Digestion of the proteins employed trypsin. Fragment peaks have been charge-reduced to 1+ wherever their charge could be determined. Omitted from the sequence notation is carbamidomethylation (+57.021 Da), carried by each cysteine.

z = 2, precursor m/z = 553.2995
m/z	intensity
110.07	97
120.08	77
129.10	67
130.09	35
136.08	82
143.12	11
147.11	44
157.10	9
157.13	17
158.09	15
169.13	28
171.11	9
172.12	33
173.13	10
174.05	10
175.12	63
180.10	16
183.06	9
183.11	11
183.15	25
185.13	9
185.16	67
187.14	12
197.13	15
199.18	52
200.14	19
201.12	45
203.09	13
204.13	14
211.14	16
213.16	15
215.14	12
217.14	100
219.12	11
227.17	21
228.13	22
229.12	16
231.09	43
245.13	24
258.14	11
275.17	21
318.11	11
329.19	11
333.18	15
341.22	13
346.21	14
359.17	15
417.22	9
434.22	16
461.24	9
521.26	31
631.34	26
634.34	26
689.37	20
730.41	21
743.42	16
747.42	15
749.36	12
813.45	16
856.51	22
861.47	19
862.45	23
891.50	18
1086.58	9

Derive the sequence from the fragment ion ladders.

The precursor ion at m/z 553.2995 carries charge 2+, so its neutral mass is 1104.584 Da.

y-ion series, C-terminus onward, starting at 19.018 (water plus a proton):
y1 147.11: +128.09 = K
y? 333.18: +186.07 = tentatively W, or A + D, or E + G, order unknown
y? 434.22: +101.04 = T
y? 521.26: +87.04 = S
y? 634.34: +113.08 = L/I
y? 747.42: +113.08 = L/I
y? 861.47: +114.05 = N
From the final y ion to the full peptide (MH+): 244.12 = tentatively F + P, or L/I + M, order unknown

b ions, from the N-terminus, starting at a proton (1.007):
b2 245.13: +244.12 = tentatively F + P, or L/I + M, order unknown
b3 359.17: +114.04 = N

The steps fix (244.12 Da)NLLST(186.07 Da)K, where a mass stands for residues that they leave open. L = Leu or Ile.

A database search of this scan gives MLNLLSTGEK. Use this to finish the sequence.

244.12 = ML (calculated 244.125)
186.07 = GE (calculated 186.064)
Its calculated mass is 1104.585 Da, and the precursor gives 1104.584.

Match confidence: confident
Peaks accounted for: y(1) at 147.11 | y(3) at 333.18 | y(4) at 434.22 | y(5) at 521.26 | y(6) at 634.34 | y(7) at 747.42 | y(8) at 861.47 | b(2) at 245.13 | b(3) at 359.17 | y(1)-H2O at 129.10 | y(1)-NH3 at 130.09 | y(2)-H2O at 258.14 | a(2) at 217.14 | int(LNL) at 341.22